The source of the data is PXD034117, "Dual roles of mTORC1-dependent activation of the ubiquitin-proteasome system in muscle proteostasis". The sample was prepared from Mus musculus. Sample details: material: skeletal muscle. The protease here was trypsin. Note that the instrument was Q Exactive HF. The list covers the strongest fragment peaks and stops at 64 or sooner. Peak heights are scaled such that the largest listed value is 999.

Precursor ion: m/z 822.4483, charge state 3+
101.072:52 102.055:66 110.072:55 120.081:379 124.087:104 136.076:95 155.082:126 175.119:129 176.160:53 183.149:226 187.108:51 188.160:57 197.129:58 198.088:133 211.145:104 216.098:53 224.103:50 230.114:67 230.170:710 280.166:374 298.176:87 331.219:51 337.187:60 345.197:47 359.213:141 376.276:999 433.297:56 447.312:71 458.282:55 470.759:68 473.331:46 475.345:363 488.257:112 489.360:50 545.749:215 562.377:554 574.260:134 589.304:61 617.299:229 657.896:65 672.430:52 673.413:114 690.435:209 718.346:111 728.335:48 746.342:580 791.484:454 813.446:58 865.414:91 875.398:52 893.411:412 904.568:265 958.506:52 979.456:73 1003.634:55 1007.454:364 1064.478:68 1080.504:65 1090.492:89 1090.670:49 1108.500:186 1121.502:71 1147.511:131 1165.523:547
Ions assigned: 376.276 y1 | 475.345 y2 | 562.377 y3 | 690.435 y4 | 791.484 y5 | 904.568 y6 | 1003.634 y7 | 1090.670 y8 | 359.213 b1 | 488.257 b2 | 617.299 b3 | 746.342 b4 | 893.411 b5 | 1007.454 b6 | 1108.500 b7 | 1165.523 b8 | 672.430 y4-H2O | 673.413 y4-NH3 | 728.335 b4-H2O | 875.398 b5-H2O | 1090.492 b7-H2O | 1147.511 b8-H2O | 331.219 a1 | 589.304 a3 | 718.346 a4 | 865.414 a5 | 979.456 a6 | 1080.504 a7 | 155.082 internal GP | 183.149 internal PL-CO | 187.108 internal SV | 198.088 internal NT-H2O | 211.145 internal PL | 216.098 internal NT | 230.114 internal TQ | 280.166 internal PLS-H2O | 298.176 internal PLS | 101.072 imm Q | 102.055 imm E | 120.081 imm F | 230.170 whole tag
Peptide call: (+229.16)-EEEEFNTGPLSVLTQSVK(+229.16)
Confidence: firm
Precursor error: +5.2 ppm; Bond coverage: 16 of 17; From protein: Small nuclear ribonucleoprotein Sm D2 (Snrpd2, P62317); Order taken from the database: P9-L10